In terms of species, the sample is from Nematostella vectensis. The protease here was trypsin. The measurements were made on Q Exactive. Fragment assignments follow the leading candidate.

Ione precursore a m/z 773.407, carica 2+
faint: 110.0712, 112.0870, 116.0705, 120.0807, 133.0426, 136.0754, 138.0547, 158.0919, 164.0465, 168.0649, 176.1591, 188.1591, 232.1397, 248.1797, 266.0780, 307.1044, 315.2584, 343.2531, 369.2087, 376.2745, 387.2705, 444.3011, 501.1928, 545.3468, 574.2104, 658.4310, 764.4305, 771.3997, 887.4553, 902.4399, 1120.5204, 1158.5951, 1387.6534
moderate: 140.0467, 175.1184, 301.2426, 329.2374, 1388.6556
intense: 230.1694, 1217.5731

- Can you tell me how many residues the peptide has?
  It has 12 residues.

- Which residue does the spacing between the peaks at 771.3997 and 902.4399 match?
  Between the peaks lies a gap of 131.0402, matching methionine (M), for which the residue mass is 131.0405.

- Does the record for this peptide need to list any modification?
  Yes, a TMT 6/10/11-plex tag on the N-terminus and carbamidomethylation on C4.

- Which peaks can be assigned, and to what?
  175.1184 y1, 232.1397 y2, 1120.5204 y10, 1217.5731 y11, 329.2374 b1, 771.3997 b5, 902.4399 b6, 158.0919 y1-NH3, 301.2426 a1, 574.2104 internal PAC[+57.0215]NM, 112.0870 immonium R-NH3, 133.0426 immonium C(cam), 230.1694 tag ion

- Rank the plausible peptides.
  [+229.1629]-VPAC[+57.0215]NMILGEGR
Match probability: 0.99

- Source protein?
  Acyl-CoA dehydrogenase/oxidase C-terminal domain-containing protein (NEMVEDRAFT_v1g18371, A7T7M8), residues 44 to 55.

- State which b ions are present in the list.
  b1, b5 and b6.

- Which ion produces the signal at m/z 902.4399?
  The ion b6 accounts for m/z 902.4399: the first 6 residues (VPACNM), charge 1+.

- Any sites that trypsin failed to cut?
  No.